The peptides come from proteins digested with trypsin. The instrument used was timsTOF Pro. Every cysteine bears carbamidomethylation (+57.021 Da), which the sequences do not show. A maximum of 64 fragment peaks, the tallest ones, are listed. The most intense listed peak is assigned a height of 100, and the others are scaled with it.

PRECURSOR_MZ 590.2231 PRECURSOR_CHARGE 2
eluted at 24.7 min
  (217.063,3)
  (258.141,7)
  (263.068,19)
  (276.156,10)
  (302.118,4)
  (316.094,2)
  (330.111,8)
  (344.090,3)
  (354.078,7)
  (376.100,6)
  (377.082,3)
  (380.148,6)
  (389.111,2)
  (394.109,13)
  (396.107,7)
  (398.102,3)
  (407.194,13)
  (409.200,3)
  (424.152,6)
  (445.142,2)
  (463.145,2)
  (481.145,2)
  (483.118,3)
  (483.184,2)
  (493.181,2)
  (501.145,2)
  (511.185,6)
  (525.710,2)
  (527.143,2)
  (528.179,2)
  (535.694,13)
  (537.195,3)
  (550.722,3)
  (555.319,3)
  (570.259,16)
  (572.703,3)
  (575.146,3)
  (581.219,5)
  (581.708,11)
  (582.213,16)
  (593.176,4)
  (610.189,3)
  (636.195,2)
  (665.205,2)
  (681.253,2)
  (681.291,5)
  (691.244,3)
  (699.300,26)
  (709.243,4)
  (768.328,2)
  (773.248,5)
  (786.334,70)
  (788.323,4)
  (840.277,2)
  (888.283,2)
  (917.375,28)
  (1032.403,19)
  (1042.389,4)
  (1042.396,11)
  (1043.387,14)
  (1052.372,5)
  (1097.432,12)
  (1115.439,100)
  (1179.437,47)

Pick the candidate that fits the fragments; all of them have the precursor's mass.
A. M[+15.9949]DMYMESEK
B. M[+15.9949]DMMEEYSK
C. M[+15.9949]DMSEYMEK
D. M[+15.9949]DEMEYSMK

C, sequence M[+15.9949]DMSEYMEK.

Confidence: confident, 99%
Assigned peaks: 258.141 -> y2-H2O, 263.068 -> b2, 276.156 -> y2, 330.111 -> b3-CH4SO, 376.100 -> b3-H2O, 380.148 -> internal SEY, 394.109 -> b3, 407.194 -> y3, 424.152 -> internal EYM, 481.145 -> b4, 511.185 -> internal MSEY, 570.259 -> y4, 581.219 -> precursor-H2O++, 581.708 -> precursor-NH3++, 610.189 -> b5, 681.291 -> y5-H2O, 699.300 -> y5, 768.328 -> y6-H2O, 773.248 -> b6, 786.334 -> y6, 917.375 -> y7, 1032.403 -> y8, 1179.437 -> precursor